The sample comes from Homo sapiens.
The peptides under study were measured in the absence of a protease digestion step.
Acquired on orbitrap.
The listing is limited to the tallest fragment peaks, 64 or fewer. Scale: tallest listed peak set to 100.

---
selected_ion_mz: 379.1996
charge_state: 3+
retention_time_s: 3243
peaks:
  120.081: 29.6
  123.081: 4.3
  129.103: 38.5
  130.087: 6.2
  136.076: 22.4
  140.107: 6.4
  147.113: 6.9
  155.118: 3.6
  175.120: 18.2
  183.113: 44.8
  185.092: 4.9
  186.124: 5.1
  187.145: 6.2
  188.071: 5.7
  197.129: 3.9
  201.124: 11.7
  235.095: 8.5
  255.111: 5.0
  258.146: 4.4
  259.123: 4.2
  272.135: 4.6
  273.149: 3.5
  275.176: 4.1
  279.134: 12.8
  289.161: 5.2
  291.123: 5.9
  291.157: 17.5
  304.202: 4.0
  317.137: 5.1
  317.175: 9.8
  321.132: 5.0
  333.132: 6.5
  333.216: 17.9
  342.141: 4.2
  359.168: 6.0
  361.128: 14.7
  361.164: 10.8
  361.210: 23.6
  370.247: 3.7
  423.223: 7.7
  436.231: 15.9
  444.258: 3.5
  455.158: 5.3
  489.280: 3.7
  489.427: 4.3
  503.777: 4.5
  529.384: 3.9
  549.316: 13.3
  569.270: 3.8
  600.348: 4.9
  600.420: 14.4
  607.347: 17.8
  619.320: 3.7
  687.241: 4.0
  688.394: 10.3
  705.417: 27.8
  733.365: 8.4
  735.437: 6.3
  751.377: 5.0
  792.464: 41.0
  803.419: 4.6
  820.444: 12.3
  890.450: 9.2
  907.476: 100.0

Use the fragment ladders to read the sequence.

Neutral mass 1134.577 Da (precursor m/z 379.1996, 3+).

y series from the C-terminal end, starting value H2O + H+ (19.018):
y1 175.120: +156.102 = R
y2 289.161: +114.041 = N
y3 436.231: +147.070 = F
y4 549.316: +113.085 = L/I
y5 705.417: +156.101 = R
y6 820.444: +115.027 = D
y7 907.476: +87.032 = S
Between the last y ion and the whole peptide (MH+): 228.11 = a gap that may be D + L/I, or E + V, or M + P (this step gives no order)

Together the steps give [228.11 Da]SDRLFNR, with each open stretch written as its mass. Leu and Ile weigh the same, so both are written L.

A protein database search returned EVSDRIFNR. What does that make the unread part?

228.11 Da is EV, whose residues add up to 228.111.
Its calculated mass is 1134.578 Da, and the precursor gives 1134.577.

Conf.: almost certain
Assignments:
ion	m/z
imm F	120.08
y1	175.12
a2	201.12
y2-NH3	272.14
y2	289.16
int(SDR)	359.17
y3	436.23
y8 2+	503.78
y4	549.32
b5-H2O	569.27
y5-NH3	688.39
y5	705.42
y6-NH3	803.42
y6	820.44
y7-NH3	890.45
y7	907.48